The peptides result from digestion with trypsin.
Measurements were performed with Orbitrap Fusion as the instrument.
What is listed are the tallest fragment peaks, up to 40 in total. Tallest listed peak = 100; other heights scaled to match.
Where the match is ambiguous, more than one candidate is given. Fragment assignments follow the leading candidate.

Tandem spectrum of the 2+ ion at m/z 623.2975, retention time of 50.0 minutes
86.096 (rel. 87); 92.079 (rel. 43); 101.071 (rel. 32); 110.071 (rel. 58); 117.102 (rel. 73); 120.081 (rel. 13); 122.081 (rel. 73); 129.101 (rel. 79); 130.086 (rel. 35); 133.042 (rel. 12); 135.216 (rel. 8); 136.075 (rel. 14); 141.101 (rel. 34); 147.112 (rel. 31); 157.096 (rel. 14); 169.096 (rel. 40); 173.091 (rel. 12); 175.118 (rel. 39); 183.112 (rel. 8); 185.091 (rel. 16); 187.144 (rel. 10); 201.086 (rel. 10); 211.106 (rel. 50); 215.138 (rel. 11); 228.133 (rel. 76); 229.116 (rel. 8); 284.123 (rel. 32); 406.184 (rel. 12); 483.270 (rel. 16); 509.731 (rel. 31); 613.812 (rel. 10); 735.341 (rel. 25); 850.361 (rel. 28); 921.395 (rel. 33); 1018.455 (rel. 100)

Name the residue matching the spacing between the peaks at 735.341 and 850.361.
Delta = 115.020; match: aspartate (D) (residue mass 115.027).

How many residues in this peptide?
The peptide has 11 residues.

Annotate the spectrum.
175.118 y(1); 406.184 y(3); 735.341 y(6); 850.361 y(7); 921.395 y(8); 1018.455 y(9); 509.731 y(9)²⁺; 228.133 b(2); 211.106 b(2)-NH3; 141.101 int. PA-CO; 169.096 int. PA; 173.091 int. EA-CO; 201.086 int. EA; 229.116 int. DL; 284.123 int. PAD; 86.096 L/I immonium; 101.071 Q immonium; 133.042 C(cam) immonium

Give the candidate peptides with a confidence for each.
1. VQPADLSEAC[+57.0215]R	firm

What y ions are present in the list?
y1, y3, y6, y7, y8 and y9.